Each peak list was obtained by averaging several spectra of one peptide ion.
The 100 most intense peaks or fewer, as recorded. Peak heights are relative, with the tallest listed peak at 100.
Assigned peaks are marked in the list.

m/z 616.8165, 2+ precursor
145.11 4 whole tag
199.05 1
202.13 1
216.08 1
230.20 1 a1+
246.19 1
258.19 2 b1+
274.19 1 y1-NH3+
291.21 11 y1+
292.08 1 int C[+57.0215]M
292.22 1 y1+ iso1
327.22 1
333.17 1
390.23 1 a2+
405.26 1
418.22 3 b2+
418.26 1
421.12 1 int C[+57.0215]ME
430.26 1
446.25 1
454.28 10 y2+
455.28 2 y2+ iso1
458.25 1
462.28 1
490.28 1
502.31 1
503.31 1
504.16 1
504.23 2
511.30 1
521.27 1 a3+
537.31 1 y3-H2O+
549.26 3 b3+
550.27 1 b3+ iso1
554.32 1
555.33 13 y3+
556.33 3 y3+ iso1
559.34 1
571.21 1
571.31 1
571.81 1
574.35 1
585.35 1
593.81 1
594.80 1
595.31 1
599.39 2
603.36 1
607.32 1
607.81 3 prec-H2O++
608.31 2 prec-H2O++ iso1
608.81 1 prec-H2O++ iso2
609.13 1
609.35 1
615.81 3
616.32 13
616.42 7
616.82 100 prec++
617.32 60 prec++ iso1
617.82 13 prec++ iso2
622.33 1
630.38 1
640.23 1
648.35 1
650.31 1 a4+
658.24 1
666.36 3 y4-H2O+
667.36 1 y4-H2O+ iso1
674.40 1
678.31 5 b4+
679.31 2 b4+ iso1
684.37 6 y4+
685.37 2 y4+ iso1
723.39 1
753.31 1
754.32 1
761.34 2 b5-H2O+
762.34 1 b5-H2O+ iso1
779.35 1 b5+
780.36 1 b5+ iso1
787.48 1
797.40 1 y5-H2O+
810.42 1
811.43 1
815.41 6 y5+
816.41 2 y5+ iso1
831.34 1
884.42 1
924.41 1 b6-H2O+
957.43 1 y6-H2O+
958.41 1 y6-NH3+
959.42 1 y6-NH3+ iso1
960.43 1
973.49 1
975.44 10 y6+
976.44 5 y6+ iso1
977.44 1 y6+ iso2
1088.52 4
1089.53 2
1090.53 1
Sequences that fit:
1. [+144.1021]-IC[+57.0215]METYK[+144.1021] (99%)
Mods: an iTRAQ 4-plex tag on the N-terminus, carbamidomethylation on C2 and an iTRAQ 4-plex tag on K7 | Backbone bonds with an ion: 6 of 6

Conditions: The sample under study is from Plasmodium falciparum. Fragmentation technique: HCD.